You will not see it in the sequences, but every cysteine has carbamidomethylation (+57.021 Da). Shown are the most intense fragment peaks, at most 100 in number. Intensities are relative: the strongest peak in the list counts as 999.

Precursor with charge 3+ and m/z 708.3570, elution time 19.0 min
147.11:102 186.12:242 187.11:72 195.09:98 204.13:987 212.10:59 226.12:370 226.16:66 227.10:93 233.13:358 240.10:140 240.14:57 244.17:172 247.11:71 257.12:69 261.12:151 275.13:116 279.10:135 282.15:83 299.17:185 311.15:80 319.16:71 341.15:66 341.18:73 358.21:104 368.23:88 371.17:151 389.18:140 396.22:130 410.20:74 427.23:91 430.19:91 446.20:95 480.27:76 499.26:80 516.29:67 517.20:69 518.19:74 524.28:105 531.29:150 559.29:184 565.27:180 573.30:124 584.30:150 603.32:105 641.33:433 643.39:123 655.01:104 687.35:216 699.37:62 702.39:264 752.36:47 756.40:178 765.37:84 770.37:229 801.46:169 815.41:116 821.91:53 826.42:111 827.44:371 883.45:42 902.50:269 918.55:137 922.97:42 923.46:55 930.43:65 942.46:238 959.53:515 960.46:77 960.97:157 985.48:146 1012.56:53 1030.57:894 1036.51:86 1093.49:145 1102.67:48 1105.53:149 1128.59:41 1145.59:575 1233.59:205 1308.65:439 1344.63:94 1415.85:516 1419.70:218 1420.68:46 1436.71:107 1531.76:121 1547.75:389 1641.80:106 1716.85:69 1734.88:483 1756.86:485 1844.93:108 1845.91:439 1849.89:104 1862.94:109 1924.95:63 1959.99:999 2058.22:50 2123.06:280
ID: YPQGLQQYDAGTVVRGADGK (prob. 0.99)
Modified residues: none
Molecular formula: C92H143N27O31
Share of listed intensity explained: 62%
Bonds covered: 17 of 19
From protein: Chitin-binding protein CbpD (cbpD, Q9I589)
Position in protein: 335-354
Taxon: Pseudomonas aeruginosa
Precursor neutral mass: 2122.049 Da
Specificity: one end was not made by the enzyme
Marked peaks: 147.11: y1 +K, 204.13: y2 +G, 319.16: y3 +D, 603.32: y6 +RGA, 702.39: y7 +V, 801.46: y8 +V, 902.50: y9 +T, 959.53: y10 +G, 480.27: y10++, 1030.57: y11 +A, 1145.59: y12 +D, 573.30: y12++, 1308.65: y13 +Y, 1436.71: y14 +Q, 1734.88: y17 +GLQ, 1862.94: y18 +Q, 1959.99: y19 +P, 261.12: b2 +YP, 389.18: b3 +Q, 446.20: b4 +G, 559.29: b5 +L, 687.35: b6 +Q, 815.41: b7 +Q, 1093.49: b9 +YD, 186.12: y2-H2O, 187.11: y2-NH3, 430.19: y5-NH3, 1012.56: y11-H2O, 1419.70: y14-NH3, 1547.75: y15-NH3, 1844.93: y18-H2O, 1845.91: y18-NH3, 922.97: y18-H2O++, 923.46: y18-NH3++, 371.17: b3-H2O, 233.13: a2, 531.29: a5, 2123.06: precursor, 226.12: internal PQ, 257.12: internal QQ, 279.10: internal YD, 299.17: internal QGL, 396.22: internal PQGL, 427.23: internal QGLQ, 524.28: internal PQGLQ

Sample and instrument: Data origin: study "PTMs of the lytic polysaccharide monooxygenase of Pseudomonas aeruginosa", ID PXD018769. The specimen is from Pseudomonas aeruginosa. Recorded for this sample: material: purified CbpD protein. For digestion, trypsin was used. Recorded on Q Exactive.